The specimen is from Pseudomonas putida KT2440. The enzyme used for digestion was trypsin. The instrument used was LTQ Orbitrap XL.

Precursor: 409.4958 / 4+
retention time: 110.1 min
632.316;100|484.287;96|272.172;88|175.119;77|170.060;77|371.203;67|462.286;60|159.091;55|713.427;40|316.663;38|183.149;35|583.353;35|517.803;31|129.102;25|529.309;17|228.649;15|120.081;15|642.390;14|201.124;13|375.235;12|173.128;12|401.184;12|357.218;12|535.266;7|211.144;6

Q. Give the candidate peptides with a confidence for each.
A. VRDIVEPLALKEPR 99%

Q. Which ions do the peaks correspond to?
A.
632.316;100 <n/a>|484.287;96 <b4>|272.172;88 <y2>|175.119;77 <y1>|170.060;77 <n/a>|371.203;67 <b3>|462.286;60 <y8 2+>|159.091;55 <n/a>|713.427;40 <y6>|316.663;38 <n/a>|183.149;35 <internal-PL-CO>|583.353;35 <b5>|517.803;31 <y9-H2O 2+>|129.102;25 <n/a>|529.309;17 <y4>|228.649;15 <n/a>|120.081;15 <b2-NH3 2+>|642.390;14 <y5>|201.124;13 <n/a>|375.235;12 <n/a>|173.128;12 <n/a>|401.184;12 <n/a>|357.218;12 <y6 2+>|535.266;7 <n/a>|211.144;6 <internal-PL>

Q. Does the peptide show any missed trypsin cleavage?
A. Total missed: 2 (after R2 and K11).

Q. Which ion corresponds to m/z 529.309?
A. The annotation at m/z 529.309 is y4, which stands for the last 4 residues (KEPR), charge 1+.

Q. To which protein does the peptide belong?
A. Transcriptional regulator, GntR family (PP_3649, Q88GR9), residues 234 to 247.

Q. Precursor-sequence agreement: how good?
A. Referenced to the computed m/z of 409.4952, the error is +1.6 ppm.